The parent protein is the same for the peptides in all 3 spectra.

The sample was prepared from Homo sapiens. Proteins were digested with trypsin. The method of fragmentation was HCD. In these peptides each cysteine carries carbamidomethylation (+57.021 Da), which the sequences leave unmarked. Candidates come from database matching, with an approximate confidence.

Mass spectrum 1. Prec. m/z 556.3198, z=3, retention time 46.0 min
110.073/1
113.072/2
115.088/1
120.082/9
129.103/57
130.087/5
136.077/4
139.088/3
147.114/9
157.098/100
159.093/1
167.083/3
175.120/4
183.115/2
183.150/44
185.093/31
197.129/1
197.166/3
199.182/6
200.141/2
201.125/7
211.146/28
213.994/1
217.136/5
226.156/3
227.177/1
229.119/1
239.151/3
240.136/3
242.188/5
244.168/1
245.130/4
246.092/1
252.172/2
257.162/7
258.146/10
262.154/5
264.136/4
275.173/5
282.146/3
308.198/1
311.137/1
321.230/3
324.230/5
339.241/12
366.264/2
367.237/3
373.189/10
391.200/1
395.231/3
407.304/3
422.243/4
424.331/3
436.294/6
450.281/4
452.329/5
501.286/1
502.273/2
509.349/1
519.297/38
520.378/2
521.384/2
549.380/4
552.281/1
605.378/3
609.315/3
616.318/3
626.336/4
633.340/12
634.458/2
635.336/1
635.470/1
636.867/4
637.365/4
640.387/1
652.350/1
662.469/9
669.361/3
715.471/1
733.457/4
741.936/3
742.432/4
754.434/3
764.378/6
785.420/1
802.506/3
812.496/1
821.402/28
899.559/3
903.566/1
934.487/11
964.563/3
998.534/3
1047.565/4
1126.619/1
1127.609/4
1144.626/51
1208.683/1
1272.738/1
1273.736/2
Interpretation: SPPIKPLLGMNPFQK, 99%
Assignments: 120.082 is immonium F | 129.103 is y1-H2O | 130.087 is y1-NH3 | 147.114 is y1 | 157.098 is a2 | 167.083 is b2-H2O | 183.150 is internal PI-CO | 185.093 is b2 | 199.182 is internal LL-CO | 211.146 is internal PI | 217.136 is internal PF-CO | 226.156 is internal KP | 227.177 is internal LL | 242.188 is internal IK | 245.130 is internal PF | 246.092 is internal MN | 257.162 is y2-H2O | 258.146 is y2-NH3 | 264.136 is b3-H2O | 275.173 is y2 | 282.146 is b3 | 308.198 is internal PPI | 324.230 is internal PLL | 339.241 is internal PIK | 367.237 is b7++ | 373.189 is internal PFQ | 395.231 is b4 | 422.243 is y3 | 436.294 is internal PPIK | 452.329 is internal IKPL | 501.286 is y4-H2O | 502.273 is y4-NH3 | 519.297 is y4 | 549.380 is internal PIKPL | 616.318 is y5-NH3 | 626.336 is internal PLLGMN | 633.340 is y5 | 636.867 is y11++ | 637.365 is y11++ isotope | 662.469 is internal PIKPLL | 741.936 is y13++ | 742.432 is y13++ isotope | 764.378 is y6 | 821.402 is y7 | 903.566 is b9 | 934.487 is y8 | 1047.565 is y9 | 1127.609 is y10-NH3 | 1144.626 is y10

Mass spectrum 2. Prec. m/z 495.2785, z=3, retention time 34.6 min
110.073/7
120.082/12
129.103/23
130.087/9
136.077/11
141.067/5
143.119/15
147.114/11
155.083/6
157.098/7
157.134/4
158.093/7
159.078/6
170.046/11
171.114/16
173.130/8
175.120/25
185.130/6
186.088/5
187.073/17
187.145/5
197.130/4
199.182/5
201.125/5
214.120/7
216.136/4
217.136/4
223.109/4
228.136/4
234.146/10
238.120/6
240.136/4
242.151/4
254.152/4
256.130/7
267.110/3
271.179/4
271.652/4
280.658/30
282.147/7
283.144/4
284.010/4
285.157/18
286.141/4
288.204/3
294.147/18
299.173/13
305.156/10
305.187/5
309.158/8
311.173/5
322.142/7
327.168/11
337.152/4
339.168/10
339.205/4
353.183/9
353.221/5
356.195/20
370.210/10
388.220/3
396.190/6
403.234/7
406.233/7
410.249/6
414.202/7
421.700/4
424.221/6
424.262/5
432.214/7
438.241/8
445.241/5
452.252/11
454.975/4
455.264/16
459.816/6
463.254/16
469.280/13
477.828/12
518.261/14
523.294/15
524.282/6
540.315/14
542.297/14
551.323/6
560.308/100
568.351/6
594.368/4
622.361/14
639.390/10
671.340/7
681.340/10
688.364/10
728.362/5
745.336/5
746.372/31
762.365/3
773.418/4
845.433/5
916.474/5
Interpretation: VAVNALAVGEPGTASK, 99%
Assignments: 129.103 is y1-H2O | 130.087 is y1-NH3 | 143.119 is a2 | 147.114 is y1 | 171.114 is b2 | 216.136 is y2-H2O | 228.136 is internal AVG | 234.146 is y2 | 238.120 is internal PGT-H2O | 256.130 is internal PGT | 271.652 is y6-H2O++ | 280.658 is y6++ | 285.157 is internal AVN | 286.141 is internal VGE | 299.173 is internal NAL | 305.187 is y3 | 327.168 is internal PGTA | 356.195 is internal AVNA | 370.210 is internal NALA | 388.220 is y4-H2O | 406.233 is y4 | 414.202 is internal PGTAS | 438.241 is b5-NH3 | 445.241 is y5-H2O | 455.264 is b5 | 463.254 is y5 | 542.297 is y6-H2O | 551.323 is b6-NH3 | 560.308 is y6 | 568.351 is b6 | 622.361 is b7-NH3 | 639.390 is b7 | 671.340 is y7-H2O | 728.362 is y8-H2O | 746.372 is y8 | 916.474 is y10

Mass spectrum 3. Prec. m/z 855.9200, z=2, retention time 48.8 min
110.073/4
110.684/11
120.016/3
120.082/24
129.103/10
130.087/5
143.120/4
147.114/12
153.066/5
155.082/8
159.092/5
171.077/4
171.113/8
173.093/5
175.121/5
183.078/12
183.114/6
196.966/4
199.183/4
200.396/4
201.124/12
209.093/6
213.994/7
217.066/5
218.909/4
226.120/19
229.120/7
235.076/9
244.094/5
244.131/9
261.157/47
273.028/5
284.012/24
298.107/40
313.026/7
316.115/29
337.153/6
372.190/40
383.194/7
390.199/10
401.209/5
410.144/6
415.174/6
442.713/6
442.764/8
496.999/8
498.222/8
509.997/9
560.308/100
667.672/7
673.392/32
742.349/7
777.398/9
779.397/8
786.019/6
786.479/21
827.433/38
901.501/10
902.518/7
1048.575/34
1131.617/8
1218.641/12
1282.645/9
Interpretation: EADLSM[Oxidation]FDLIGLENK, 99%
Assignments: 120.082 is immonium F | 129.103 is y1-H2O | 130.087 is y1-NH3 | 143.120 is internal IG-CO | 147.114 is y1 | 171.113 is internal IG | 173.093 is a2 | 183.078 is b2-H2O | 183.114 is internal LS-H2O | 201.124 is internal LS | 217.066 is internal SM[Oxidation]-H2O | 229.120 is internal DL | 235.076 is internal SM[Oxidation] | 244.094 is internal EN | 244.131 is y2-NH3 | 261.157 is y2 | 298.107 is b3-H2O | 316.115 is b3 | 372.190 is y3-H2O | 390.199 is y3 | 410.144 is internal M[Oxidation]FD | 498.222 is b5-H2O | 560.308 is y5 | 673.392 is y6 | 786.479 is y7 | 901.501 is y8 | 1048.575 is y9 | 1131.617 is y10-CH4SO | 1218.641 is y11-CH4SO | 1282.645 is y11

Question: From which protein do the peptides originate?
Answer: E1A-binding protein p400 (EP400, Q96L91).